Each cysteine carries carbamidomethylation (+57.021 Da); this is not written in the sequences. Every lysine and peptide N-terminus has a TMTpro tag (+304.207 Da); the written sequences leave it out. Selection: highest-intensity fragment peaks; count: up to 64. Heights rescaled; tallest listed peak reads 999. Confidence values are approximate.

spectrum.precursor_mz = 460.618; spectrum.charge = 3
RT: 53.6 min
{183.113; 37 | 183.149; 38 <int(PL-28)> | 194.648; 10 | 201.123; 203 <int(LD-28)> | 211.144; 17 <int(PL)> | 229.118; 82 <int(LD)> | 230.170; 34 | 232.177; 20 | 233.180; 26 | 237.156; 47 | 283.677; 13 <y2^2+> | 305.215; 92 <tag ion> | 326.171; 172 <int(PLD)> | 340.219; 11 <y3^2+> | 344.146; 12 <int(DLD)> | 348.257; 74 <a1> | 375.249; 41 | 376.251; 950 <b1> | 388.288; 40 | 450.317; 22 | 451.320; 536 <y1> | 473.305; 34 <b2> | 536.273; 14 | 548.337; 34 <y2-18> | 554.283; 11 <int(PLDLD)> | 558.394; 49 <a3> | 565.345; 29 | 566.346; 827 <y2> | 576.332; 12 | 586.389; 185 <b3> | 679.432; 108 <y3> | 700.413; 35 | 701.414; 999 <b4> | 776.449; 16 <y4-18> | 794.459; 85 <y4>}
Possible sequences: {"APLDLDK": "99%"}
PTMs: only the fixed ones
Chemical formula: C50[13C]14H108N10[15N]4O18
Calculated monoisotopic mass: 1378.8317 Da
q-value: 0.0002
Neutral mass: 1378.832 Da
Residues whose order the peaks leave open: none

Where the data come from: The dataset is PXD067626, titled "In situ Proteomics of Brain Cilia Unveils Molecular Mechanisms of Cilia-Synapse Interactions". Organism of origin: Mus musculus. Recorded for this sample: extract: streptavidin-enriched biotinylated proteins; fraction: fraction 5. Proteins were digested with trypsin. Fragmentation | HCD.